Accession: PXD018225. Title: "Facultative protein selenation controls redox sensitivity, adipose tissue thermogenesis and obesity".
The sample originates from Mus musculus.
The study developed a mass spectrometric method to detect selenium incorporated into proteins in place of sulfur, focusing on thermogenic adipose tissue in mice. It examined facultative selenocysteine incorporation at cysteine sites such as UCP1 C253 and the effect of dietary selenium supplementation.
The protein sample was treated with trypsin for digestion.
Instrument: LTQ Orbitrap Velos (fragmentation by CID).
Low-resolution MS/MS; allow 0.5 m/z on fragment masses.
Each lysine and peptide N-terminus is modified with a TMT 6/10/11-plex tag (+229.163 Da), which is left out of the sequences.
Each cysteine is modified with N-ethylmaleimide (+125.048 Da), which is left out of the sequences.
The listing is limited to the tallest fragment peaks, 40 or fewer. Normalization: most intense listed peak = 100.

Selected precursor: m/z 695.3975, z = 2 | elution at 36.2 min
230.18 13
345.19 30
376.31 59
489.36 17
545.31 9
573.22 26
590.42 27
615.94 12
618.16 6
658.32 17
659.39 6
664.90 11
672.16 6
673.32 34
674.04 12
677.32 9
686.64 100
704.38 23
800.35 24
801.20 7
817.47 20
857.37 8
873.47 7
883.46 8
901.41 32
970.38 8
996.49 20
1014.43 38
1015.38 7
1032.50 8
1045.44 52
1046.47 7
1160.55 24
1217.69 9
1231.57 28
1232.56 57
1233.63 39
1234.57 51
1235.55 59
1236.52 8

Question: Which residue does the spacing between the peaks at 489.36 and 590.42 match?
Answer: The interval measures 101.06 and matches threonine (T), residue mass 101.05.

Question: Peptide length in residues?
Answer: Length: 7 residues.

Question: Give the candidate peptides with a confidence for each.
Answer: DCINTIK
Certainty: 0.99

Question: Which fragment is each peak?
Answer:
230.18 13 ?
345.19 30 b1
376.31 59 y1
489.36 17 y2
545.31 9 a2
573.22 26 b2
590.42 27 y3
615.94 12 ?
618.16 6 ?
658.32 17 a3
659.39 6 ?
664.90 11 ?
672.16 6 ?
673.32 34 ?
674.04 12 ?
677.32 9 ?
686.64 100 precursor-H2O^2
704.38 23 y4
800.35 24 b4
801.20 7 b4 isotope
817.47 20 y5
857.37 8 ?
873.47 7 a5
883.46 8 b5-H2O
901.41 32 b5
970.38 8 ?
996.49 20 b6-H2O
1014.43 38 b6
1015.38 7 b6 isotope
1032.50 8 ?
1045.44 52 y6
1046.47 7 y6 isotope
1160.55 24 ?
1217.69 9 ?
1231.57 28 ?
1232.56 57 ?
1233.63 39 ?
1234.57 51 ?
1235.55 59 ?
1236.52 8 ?

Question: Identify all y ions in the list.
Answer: y1, y2, y3, y4, y5 and y6.

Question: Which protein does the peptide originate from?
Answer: Mitochondrial outer membrane protein SLC25A46 (Slc25a46, Q9CQS4), residues 371 to 377.

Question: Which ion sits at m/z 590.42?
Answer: The signal at m/z 590.42 is annotated y3: the last 3 residues (TIK), charge 1+.

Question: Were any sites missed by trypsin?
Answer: Count: 0.